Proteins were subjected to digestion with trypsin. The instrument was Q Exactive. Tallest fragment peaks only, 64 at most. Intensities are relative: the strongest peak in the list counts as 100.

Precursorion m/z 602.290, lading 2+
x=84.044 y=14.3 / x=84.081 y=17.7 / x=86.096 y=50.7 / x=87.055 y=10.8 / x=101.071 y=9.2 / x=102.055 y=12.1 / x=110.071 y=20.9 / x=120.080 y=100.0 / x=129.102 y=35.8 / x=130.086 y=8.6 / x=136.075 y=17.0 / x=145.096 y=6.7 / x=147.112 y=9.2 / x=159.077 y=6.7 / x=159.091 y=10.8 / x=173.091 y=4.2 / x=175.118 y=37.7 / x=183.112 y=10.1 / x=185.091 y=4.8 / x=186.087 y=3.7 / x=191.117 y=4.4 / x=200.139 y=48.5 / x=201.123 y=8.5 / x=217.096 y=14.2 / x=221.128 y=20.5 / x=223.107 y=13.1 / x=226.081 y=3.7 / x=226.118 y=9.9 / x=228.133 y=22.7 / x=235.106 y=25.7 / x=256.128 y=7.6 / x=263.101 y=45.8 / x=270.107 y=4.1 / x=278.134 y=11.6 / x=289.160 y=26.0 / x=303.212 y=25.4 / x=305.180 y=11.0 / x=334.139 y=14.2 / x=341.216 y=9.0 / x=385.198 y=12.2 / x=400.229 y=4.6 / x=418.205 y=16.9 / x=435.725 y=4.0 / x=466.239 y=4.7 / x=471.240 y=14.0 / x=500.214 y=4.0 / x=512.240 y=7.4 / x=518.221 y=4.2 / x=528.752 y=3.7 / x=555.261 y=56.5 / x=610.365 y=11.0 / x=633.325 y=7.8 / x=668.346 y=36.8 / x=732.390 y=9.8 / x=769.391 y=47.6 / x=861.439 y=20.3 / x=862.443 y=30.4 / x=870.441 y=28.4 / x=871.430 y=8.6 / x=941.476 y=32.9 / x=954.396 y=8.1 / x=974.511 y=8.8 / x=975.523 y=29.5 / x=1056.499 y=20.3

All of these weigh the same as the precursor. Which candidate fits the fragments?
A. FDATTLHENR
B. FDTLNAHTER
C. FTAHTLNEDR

Answer: A, FDATTLHENR.

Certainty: 0.99
Explained peaks:
mz,ion
84.04,imm(E-H2O)
86.10,imm(L/I)
87.06,imm(N)
102.06,imm(E)
110.07,imm(H)
120.08,imm(F)
145.10,int. AT-CO
173.09,int. AT
175.12,y1
235.11,a2
263.10,b2
289.16,y2
334.14,b3
385.20,y6++
418.21,y3
435.73,y7++
471.24,y8++
518.22,b5-H2O
528.75,y9++
555.26,y4
668.35,y5
769.39,y6
870.44,y7
941.48,y8
1056.50,y9